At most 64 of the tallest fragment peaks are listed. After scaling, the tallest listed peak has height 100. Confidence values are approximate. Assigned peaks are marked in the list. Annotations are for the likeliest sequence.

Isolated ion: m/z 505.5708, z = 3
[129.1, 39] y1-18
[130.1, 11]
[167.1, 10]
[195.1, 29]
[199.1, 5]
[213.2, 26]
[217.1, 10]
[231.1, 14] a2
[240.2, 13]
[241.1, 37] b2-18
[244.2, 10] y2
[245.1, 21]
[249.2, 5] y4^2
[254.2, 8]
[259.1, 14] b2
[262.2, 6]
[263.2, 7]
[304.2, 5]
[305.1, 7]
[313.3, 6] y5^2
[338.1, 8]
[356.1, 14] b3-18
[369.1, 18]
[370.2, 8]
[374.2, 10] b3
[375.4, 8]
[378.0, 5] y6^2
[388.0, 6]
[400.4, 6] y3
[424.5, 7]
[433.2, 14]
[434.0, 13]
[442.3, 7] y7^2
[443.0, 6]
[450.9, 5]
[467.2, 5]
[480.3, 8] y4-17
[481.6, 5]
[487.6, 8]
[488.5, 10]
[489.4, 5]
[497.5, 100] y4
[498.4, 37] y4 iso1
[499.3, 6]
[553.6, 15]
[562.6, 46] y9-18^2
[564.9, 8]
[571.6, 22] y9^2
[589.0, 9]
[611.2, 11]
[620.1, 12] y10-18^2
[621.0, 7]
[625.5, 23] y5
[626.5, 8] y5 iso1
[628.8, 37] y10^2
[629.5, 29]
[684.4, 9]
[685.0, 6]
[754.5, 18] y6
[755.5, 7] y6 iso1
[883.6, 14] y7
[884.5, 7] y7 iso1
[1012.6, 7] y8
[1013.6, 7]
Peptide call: EEDEEEEKPRPK - 0.99
PTMs: none | Mass error: +0.6 ppm | Intensity explained: 57% | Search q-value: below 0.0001 | Neutral mass: 1513.691 Da | Residues the ladder does not order: P11-K12

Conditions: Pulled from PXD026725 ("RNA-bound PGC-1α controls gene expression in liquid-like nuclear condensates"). Organism of origin: Mus musculus. Protein digestion was performed with trypsin. Fragment masses are of low resolution, good to about 0.5 m/z.